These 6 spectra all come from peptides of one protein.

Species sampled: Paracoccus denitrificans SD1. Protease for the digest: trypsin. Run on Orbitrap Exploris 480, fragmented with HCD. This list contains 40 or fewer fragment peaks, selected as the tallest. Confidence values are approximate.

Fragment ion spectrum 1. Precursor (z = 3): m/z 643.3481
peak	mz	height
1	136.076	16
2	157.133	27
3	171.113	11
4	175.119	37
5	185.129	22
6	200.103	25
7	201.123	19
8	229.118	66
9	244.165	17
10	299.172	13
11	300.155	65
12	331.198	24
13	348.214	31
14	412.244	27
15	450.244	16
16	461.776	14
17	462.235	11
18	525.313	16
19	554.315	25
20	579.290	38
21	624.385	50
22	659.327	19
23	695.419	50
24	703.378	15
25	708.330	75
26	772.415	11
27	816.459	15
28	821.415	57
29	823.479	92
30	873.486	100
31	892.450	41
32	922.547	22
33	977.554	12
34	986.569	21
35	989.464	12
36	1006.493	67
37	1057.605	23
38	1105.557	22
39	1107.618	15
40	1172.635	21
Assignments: 157.133: internal AL-CO, 171.113: internal VA, 175.119: y1, 185.129: internal AL, 200.103: internal AQ, 299.172: internal VAQ, 348.214: b7^2, 412.244: b8^2, 450.244: y3, 461.776: b9^2, 525.313: b5, 554.315: b11^2, 579.290: y4, 624.385: b6, 695.419: b7, 708.330: y5, 821.415: y6, 823.479: b8, 892.450: y7, 922.547: b9, 989.464: y8-NH3, 1006.493: y8, 1105.557: y9, 1107.618: b11
Best hit: SARPLVAQVNALEEQFR (99%)

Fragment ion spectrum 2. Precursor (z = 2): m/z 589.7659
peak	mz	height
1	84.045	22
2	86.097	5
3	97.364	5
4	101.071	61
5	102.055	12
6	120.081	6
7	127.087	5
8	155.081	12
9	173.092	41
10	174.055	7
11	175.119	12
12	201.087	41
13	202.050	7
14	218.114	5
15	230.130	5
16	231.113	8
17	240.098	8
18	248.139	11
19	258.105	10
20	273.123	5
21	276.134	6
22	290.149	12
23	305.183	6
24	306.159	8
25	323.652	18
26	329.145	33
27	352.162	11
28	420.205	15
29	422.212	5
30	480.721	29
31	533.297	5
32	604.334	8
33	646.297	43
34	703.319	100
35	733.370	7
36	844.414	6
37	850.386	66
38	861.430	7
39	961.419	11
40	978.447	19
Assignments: 84.045: imm E-H2O, 101.071: imm Q, 102.055: imm E, 120.081: imm F, 127.087: internal GP-CO, 155.081: internal GP, 173.092: a2, 175.119: y1, 201.087: b2, 248.139: internal QF-CO, 276.134: internal QF, 306.159: y2, 323.652: y5^2, 329.145: b3, 352.162: y6^2, 420.205: y3, 480.721: y8-H2O^2, 646.297: y5, 703.319: y6, 850.386: y7, 961.419: y8-NH3, 978.447: y8
Best hit: AEQFGPENMR (99%)

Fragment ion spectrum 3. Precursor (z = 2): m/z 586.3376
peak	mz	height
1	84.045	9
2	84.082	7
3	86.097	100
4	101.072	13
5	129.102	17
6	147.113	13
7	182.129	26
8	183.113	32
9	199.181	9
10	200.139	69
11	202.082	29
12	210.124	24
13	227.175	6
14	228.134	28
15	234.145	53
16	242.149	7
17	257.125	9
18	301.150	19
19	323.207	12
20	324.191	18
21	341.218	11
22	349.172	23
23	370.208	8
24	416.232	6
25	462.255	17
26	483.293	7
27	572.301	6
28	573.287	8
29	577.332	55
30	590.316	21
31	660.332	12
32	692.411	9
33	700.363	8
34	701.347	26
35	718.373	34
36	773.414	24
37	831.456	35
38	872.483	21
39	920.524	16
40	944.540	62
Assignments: 84.045: imm Q-NH3, 84.082: imm K-NH3, 86.097: imm L/I, 101.072: a1, 129.102: y1-H2O, 147.113: y1, 199.181: internal LL-CO, 200.139: a2, 210.124: b2-H2O, 227.175: internal LL, 228.134: b2, 234.145: y2, 242.149: internal LQ, 257.125: internal QQ, 323.207: b3-H2O, 324.191: b3-NH3, 341.218: b3, 349.172: y3, 370.208: internal LQQ, 416.232: y7^2, 462.255: y4, 483.293: internal LLQQ, 572.301: y5-H2O, 573.287: y5-NH3, 577.332: precursor-H2O^2, 590.316: y5, 692.411: b6-H2O, 700.363: y6-H2O, 701.347: y6-NH3, 718.373: y6, 831.456: y7, 920.524: b8-H2O, 944.540: y8
Best hit: QVLLQQIDSK (99%)
Another precursor seems to contribute: SNVVIEADLGR, 2+, precursor 586.82. Ions: 202.082: b2, 301.150: b3, 660.332: y6, 773.414: y7, 872.483: y8

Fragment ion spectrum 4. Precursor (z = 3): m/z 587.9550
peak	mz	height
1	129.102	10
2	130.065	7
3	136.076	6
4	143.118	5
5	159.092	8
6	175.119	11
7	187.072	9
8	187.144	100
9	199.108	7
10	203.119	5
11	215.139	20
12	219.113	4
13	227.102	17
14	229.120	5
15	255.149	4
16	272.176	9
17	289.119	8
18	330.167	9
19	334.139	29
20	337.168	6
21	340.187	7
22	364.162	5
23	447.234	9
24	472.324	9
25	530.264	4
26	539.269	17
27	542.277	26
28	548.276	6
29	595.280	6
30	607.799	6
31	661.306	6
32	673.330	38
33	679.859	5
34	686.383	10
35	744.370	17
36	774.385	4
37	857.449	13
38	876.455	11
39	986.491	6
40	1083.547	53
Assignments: 129.102: y1-H2O, 136.076: imm Y, 187.072: internal DA, 187.144: a2, 199.108: internal PE-CO, 215.139: b2, 219.113: internal AF, 227.102: internal PE, 229.120: internal LD, 330.167: b3, 334.139: internal DAF, 337.168: y5^2, 340.187: internal PEL, 364.162: internal PEH, 447.234: y3, 530.264: b5-H2O, 542.277: y9^2, 548.276: b5, 607.799: y10^2, 661.306: b6-H2O, 673.330: y5, 744.370: y6, 857.449: y7, 986.491: y8, 1083.547: y9
Best hit: TLDAFMPELAPEHYK (99%)

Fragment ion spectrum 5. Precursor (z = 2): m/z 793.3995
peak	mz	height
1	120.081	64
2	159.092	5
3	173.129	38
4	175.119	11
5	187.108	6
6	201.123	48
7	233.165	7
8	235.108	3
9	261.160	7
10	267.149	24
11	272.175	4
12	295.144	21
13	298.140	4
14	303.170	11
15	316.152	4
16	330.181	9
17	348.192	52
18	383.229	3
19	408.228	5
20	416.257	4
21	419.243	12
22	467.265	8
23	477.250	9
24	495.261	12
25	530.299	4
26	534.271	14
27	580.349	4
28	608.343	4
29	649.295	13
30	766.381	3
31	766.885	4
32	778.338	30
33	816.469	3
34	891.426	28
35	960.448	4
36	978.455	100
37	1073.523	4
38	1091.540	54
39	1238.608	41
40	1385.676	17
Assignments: 120.081: imm F, 173.129: a2, 175.119: y1, 201.123: b2, 233.165: internal LF-CO, 261.160: internal LF, 267.149: internal FF-CO, 295.144: internal FF, 330.181: b3-H2O, 348.192: b3, 408.228: internal LFF, 419.243: y3, 467.265: a4, 477.250: b4-H2O, 495.261: b4, 534.271: y4, 580.349: a5, 608.343: b5, 649.295: y5, 778.338: y6, 891.426: y7, 960.448: y8-H2O, 978.455: y8, 1073.523: y9-H2O, 1091.540: y9, 1238.608: y10, 1385.676: y11
Best hit: SLFFLSLEDDLMR (99%)

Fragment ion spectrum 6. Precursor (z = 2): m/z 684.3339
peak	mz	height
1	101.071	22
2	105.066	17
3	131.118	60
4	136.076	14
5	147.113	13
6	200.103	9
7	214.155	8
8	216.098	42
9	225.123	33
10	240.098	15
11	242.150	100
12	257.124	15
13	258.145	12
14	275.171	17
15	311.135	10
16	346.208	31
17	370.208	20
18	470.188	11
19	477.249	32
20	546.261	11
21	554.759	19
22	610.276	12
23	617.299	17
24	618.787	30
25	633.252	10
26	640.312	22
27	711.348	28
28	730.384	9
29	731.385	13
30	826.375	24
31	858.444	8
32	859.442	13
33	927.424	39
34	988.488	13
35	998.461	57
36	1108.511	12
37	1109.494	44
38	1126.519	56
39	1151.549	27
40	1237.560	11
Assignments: 101.071: imm Q, 136.076: imm Y, 147.113: y1, 200.103: internal QA, 214.155: a2, 225.123: b2-NH3, 242.150: b2, 257.124: internal QQ, 258.145: y2-NH3, 275.171: y2, 346.208: y3, 370.208: b3, 477.249: y4, 554.759: y10-H2O^2, 618.787: y11-H2O^2, 640.312: y5, 711.348: y6, 826.375: y7, 927.424: y8, 998.461: y9, 1108.511: y10-H2O, 1109.494: y10-NH3, 1126.519: y10, 1237.560: y11-NH3
Best hit: IQQATDAYMAQK (99%)

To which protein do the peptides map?
Protein translocase subunit SecA (secA, A1B592).

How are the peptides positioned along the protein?
SARPLVAQVNALEEQFR (22-38), TLDAFMPELAPEHYK (240-254), SLFFLSLEDDLMR (579-591), IQQATDAYMAQK (733-744), AEQFGPENMR (745-754), QVLLQQIDSK (759-768).

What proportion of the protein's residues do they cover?
77 of 901 residues, which is 9%.